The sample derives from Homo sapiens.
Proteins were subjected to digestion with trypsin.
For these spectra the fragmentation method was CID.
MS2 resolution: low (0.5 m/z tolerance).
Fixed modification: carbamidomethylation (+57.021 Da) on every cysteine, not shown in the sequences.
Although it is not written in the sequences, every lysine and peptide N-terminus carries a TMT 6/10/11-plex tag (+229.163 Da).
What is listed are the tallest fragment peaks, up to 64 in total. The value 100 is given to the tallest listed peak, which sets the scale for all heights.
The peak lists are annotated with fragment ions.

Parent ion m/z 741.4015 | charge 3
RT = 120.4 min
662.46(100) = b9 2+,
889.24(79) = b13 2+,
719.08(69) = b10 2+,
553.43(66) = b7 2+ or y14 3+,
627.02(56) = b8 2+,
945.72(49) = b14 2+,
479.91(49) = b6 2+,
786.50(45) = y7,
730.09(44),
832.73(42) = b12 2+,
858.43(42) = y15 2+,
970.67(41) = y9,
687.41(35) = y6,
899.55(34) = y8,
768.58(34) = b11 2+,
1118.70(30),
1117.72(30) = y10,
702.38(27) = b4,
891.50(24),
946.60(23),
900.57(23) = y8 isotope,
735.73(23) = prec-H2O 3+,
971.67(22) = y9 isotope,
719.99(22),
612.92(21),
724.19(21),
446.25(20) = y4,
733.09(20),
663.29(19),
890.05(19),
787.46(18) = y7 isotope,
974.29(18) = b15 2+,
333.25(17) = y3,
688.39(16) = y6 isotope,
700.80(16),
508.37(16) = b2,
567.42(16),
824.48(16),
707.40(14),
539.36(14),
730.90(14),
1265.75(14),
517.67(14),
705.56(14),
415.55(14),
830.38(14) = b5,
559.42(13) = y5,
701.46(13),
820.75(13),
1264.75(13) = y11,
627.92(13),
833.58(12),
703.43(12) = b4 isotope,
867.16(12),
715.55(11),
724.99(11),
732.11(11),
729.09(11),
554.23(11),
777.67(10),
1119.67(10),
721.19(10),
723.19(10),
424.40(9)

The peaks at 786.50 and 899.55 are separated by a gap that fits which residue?
A gap of 113.05 fits leucine or isoleucine (L/I), residue mass 113.08.

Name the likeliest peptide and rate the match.
YDGHQQFFAIVQLIGTR
Reliability: confident, 99%
Also possible: none

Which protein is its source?
E3 ubiquitin-protein ligase SIAH1 (SIAH1, Q8IUQ4), residues 199 to 215.

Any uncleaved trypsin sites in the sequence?
Zero.

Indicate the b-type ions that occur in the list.
b2, b4, b5, b6, b8, b9, b10, b11, b12, b13, b14 and b15.